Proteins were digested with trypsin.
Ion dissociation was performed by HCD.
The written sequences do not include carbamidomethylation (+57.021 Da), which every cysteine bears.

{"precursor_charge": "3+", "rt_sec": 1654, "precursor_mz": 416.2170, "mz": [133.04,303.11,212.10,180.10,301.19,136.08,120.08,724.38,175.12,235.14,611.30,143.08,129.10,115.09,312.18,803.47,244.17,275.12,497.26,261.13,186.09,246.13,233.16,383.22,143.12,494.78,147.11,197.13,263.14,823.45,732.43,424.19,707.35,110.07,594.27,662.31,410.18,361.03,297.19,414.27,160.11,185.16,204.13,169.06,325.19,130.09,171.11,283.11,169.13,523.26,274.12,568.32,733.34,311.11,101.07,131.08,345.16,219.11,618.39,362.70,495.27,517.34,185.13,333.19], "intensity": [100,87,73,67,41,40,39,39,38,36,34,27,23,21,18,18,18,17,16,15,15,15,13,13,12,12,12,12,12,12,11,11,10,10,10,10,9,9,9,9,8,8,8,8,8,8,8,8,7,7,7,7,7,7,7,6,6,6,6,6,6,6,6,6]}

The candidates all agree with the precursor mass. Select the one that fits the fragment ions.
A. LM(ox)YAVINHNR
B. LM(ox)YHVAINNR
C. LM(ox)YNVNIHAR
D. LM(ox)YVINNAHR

Candidate D: LM(ox)YVINNAHR. Matching b and y ions: 4 for A, 4 for B, 5 for C and 11 for D.

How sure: near certain
Explained peaks:
m/z 136.08: immonium Y
m/z 724.38: y6
m/z 175.12: y1
m/z 611.30: y5
m/z 312.18: y2
m/z 497.26: y4
m/z 261.13: b2
m/z 383.22: y3
m/z 197.13: b2-64
m/z 823.45: y7
m/z 424.19: b3
m/z 707.35: y6-17
m/z 110.07: immonium H
m/z 594.27: y5-17
m/z 410.18: int M(ox)YV
m/z 523.26: b4
m/z 362.70: y6^2
Looks chimeric with: IFGQANTTLKR (3+, m/z 416.91): y4 517.34, y5 618.39, y6 732.43, y7 803.47